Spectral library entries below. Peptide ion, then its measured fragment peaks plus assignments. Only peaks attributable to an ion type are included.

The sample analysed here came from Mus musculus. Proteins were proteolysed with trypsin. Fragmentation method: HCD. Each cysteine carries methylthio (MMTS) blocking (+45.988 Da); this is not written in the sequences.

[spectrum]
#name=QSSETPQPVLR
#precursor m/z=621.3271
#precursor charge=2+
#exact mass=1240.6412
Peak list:
175.119  15% [y1]
199.071  12% [b2-NH3]
216.098  30% [b2]
484.324  36% [y4]
612.325  75% [precursor-H2O++]
709.435  100% [y6]
810.483  27% [y7]
939.526  12% [y8]
1026.559  36% [y9]
1113.590  13% [y10]
P(correct): 0.99

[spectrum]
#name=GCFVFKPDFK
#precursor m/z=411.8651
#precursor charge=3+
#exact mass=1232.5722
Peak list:
147.113  15% [y1]
179.031  49% [a2]
207.025  19% [b2]
213.087  11% [internal-PD]
219.149  90% [internal-FV-CO]
247.144  28% [internal-FV]
276.171  37% [y2-H2O]
294.181  88% [y2]
341.182  10% [internal-KPD]
354.094  8% [b3]
360.155  14% [internal-PDF]
391.216  12% [y6++]
409.208  7% [y3]
440.750  14% [y7++]
488.250  24% [y4-H2O]
506.261  100% [y4]
514.284  6% [y8++]
616.347  6% [y5-H2O]
634.355  26% [y5]
781.424  43% [y6]
880.492  7% [y7]
P(correct): 0.99

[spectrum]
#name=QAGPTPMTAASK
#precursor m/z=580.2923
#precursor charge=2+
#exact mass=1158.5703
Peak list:
147.113  30% [y1]
155.082  16% [internal-GP]
172.108  18% [a2]
182.092  14% [b2-H2O]
200.103  24% [b2]
234.145  14% [y2]
240.097  14% [b3-NH3]
256.129  10% [internal-GPT]
305.182  12% [y3]
394.702  13% [y8-H2O++]
438.198  16% [b5-NH3]
571.287  100% [precursor-H2O++]
705.359  86% [y7]
903.455  23% [y9]
960.482  49% [y10]
P(correct): 0.99